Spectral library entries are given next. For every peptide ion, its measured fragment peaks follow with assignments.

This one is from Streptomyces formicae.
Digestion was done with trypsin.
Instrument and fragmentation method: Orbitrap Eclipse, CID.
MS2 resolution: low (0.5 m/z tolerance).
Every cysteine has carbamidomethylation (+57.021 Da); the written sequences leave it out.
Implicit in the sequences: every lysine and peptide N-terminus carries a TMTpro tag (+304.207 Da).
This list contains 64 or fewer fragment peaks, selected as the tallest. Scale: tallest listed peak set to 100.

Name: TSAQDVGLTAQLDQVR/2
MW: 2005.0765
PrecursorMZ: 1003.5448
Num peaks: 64
402.3 21 y3+
406.3 8 b1+
493.3 7 b2+
517.3 4 y4+
564.4 9 b3+
630.4 6 y5+
692.4 15 b4+
758.4 8 y6+
789.4 5 b5-H2O+
807.5 92 b5+
808.5 7 b5+ isotope
829.5 15 y7+
898.5 4
906.5 38 b6+
930.6 27 y8+
950.1 4
951.0 7
951.5 4
963.5 17 b7+
967.6 5
968.3 5
972.6 7
976.5 5
981.5 15
982.5 11
985.5 21
986.1 12
994.5 6 parent-H2O++
1043.6 6 y9+
1076.6 22 b8+
1100.6 56 y10+
1101.6 8 y10+ isotope
1159.7 6 b9-H2O+
1177.7 13 b9+
1199.7 100 y11+
1200.7 15 y11+ isotope
1230.7 7 b10-H2O+
1248.7 9 b10+
1287.7 6
1314.7 25 y12+
1315.7 4 y12+ isotope
1376.8 14 b11+
1421.7 6
1425.7 5 y13-NH3+
1442.8 18 y13+
1489.8 9 b12+
1513.8 16 y14+
1600.9 28 y15+
1601.8 6 y15+ isotope
1604.9 45 b13+
1605.8 6 b13+ isotope
1701.8 6
1732.9 5 b14+
1776.9 6
1831.9 12 b15+
1833.8 5
1845.0 10
1846.0 28
1847.0 12
1847.9 11
1849.0 33
1850.0 21
1851.0 35
1852.0 27
Estimated probability: 99%

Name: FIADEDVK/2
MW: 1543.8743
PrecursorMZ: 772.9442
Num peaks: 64
305.2 6
424.3 12 a1+
451.3 43 y1+
452.3 35
537.3 4 a2+
550.4 88 y2+
551.3 6 y2+ isotope
565.4 35 b2+
636.5 20 b3+
645.7 3
665.4 14 y3+
706.3 24
720.2 21
720.6 17
732.0 7
732.4 6
738.0 18
738.4 11
739.9 9
740.5 7
740.9 94
741.5 6
741.9 10
746.4 7
746.7 7
749.9 4
750.6 4
751.1 7
751.6 71 b4+
752.5 6 b4+ isotope
755.0 6
764.0 38 parent-H2O++
764.7 4
794.5 47 y4+
795.3 5 y4+ isotope
863.0 6
880.5 13 b5+
881.4 5 b5+ isotope
909.5 26 y5+
980.5 35 y6+
981.3 4
994.5 5
995.5 100 b6+
996.4 13 b6+ isotope
1093.6 47 y7+
1094.6 42
1095.5 8
1240.7 10
1312.6 5
1313.7 7
1315.7 17
1367.7 4
1369.7 7
1370.8 4
1372.8 3
1383.8 16
1384.8 57
1385.7 26
1386.7 42
1387.8 56
1388.7 39
1389.8 42
1390.8 38
1413.7 4
Estimated probability: 99%

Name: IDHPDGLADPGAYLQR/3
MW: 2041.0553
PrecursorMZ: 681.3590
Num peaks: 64
323.2 2
383.1 2
402.7 2
416.3 2 y3+
418.3 2 b1+
441.8 10 b5++
442.2 2
451.4 4
470.3 12 b6++
513.0 12
517.9 2
526.8 16 b7++
527.3 3
533.4 8 b2+
553.3 2 b8-H2O++
559.4 3
562.3 16 b8++ or y4-NH3+
562.8 4
569.3 8
579.4 3 y4+
611.0 12 b9-H2O++
611.8 4
619.3 3
620.0 100 b9++
629.1 3
639.4 3
640.0 2
642.4 4 a3+
645.3 2
646.3 19
650.5 3 y5+
651.3 2
652.6 2
654.9 3
655.4 4
659.2 2
663.5 11
664.9 4
667.3 2
667.9 2
669.2 6
669.8 2
670.4 27 b3+
671.4 6 b3+ isotope
672.4 7
707.3 3 y6+
732.3 2 b12++
804.5 70 y7+
805.5 21 y7+ isotope
813.9 2
919.5 15 y8+
920.5 4 y8+ isotope
942.9 2
943.4 3
944.0 3
944.5 5
990.5 13 y9+
991.5 5 y9+ isotope
1160.6 5 y11+
1161.6 2 y11+ isotope
1204.6 2
1205.6 3
1206.8 4
1275.6 2 y12+
Estimated probability: 99%

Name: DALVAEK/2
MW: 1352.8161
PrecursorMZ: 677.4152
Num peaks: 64
305.2 10
420.2 40 b1+
420.5 23
451.3 59 y1+
461.2 12
491.3 23 b2+
500.8 10
576.5 9 a3+
578.3 10
580.4 34 y2+
589.4 11
600.9 10
601.5 12
603.8 29
604.4 69 b3+
606.4 60
616.8 46
617.4 17
618.3 10
622.3 9
624.5 18
625.0 40
633.3 12
641.3 21
641.9 14
642.3 33
642.7 14
647.0 12
649.4 41
650.9 17
651.4 68 y3+
651.9 11
652.5 9
656.4 12
659.3 49
660.0 23
665.7 20
668.4 60 parent-H2O++
703.5 58 b4+
711.4 10
736.4 9
745.2 9
750.5 84 y4+
774.5 36 b5+
785.0 10
785.5 21
786.0 8
863.6 34 y5+
903.6 41 b6+
934.7 69 y6+
935.6 11 y6+ isotope
960.6 13
1031.5 17
1049.7 13
1124.7 18
1179.6 8
1192.7 45
1193.6 64
1194.6 14
1196.7 47
1197.7 99
1198.1 10
1198.7 100
1199.7 42
Estimated probability: 99%